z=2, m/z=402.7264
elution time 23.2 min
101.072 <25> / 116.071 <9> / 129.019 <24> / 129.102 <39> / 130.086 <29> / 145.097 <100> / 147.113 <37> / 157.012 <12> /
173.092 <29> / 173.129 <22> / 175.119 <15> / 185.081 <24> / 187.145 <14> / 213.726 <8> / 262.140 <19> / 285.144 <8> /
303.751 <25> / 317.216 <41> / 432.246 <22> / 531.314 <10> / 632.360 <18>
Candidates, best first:
1) TATVDGLK (prob. 0.99)
Modified residues: none
Formula: C34H61N9O13
Theoretical neutral mass: 803.4389 Da
Precursor mass error: -0.8 ppm
Share of listed intensity explained: 61%
Cleavages seen: 5 of 7
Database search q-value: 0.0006
Order not fixed by the main ion series: T1-A2, G6-L7
Annotated peaks: 147.113 is y1 | 317.216 is y3 | 432.246 is y4 | 531.314 is y5 | 632.360 is y6 | 173.092 is b2 | 129.102 is y1-H2O | 130.086 is y1-NH3 | 145.097 is a2

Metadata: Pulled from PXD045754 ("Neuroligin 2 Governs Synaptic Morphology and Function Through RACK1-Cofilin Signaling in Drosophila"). The sample derives from Drosophila melanogaster. The sample: extract: affinity pull-down. The sample was digested using trypsin. Spectra were acquired by HCD fragmentation; the instrument was Q Exactive.